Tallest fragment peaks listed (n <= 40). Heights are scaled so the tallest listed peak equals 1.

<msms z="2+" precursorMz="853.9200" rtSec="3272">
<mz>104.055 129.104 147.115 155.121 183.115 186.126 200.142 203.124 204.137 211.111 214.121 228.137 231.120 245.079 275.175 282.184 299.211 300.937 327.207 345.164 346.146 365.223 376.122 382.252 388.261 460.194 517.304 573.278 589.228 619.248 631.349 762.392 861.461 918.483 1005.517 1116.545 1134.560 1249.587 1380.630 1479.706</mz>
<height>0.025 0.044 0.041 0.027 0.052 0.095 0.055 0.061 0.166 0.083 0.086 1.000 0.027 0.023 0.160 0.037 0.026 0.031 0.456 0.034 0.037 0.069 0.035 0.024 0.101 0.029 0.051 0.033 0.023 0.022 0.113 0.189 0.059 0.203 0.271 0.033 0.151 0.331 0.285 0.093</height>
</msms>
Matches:
* INVMDESGVMNELAGK (0.99)
Modified residues: none
Chemical formula: C70H119N19O26S2
Monoisotopic mass: 1705.8015 Da
Precursor error: +14.0 ppm
Bond coverage: 14 of 15
Protein match: Valine--tRNA ligase (valS, A0AAW9KDL0)
Organism: Carnobacterium maltaromaticum
Measured neutral mass: 1705.825 Da
Order taken from the database: I1-N2
What each peak is:
m/z 147.115: y1 +K
m/z 204.137: y2 +G
m/z 275.175: y3 +A
m/z 388.261: y4 +L
m/z 517.304: y5 +E
m/z 631.349: y6 +N
m/z 762.392: y7 +M
m/z 861.461: y8 +V
m/z 918.483: y9 +G
m/z 1005.517: y10 +S
m/z 1134.560: y11 +E
m/z 1249.587: y12 +D
m/z 1380.630: y13 +M
m/z 1479.706: y14 +V
m/z 228.137: b2 +IN
m/z 327.207: b3 +V
m/z 573.278: b5 +MD
m/z 129.104: y1-H2O
m/z 186.126: y2-H2O
m/z 1116.545: y11-H2O
m/z 211.111: b2-NH3
m/z 200.142: a2
m/z 299.211: a3
m/z 203.124: internal VM-CO
m/z 214.121: internal NV
m/z 231.120: internal VM
m/z 245.079: internal DE
m/z 345.164: internal NVM
m/z 346.146: internal VMD
m/z 376.122: internal MDE
m/z 460.194: internal NVMD
m/z 104.055: immonium M

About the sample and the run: Sample conditions: material: bacterial cells; medium: meat simulation medium; time: exponential growth phase. Proteins were digested with trypsin. Acquisition: HCD on Q Exactive HF-X.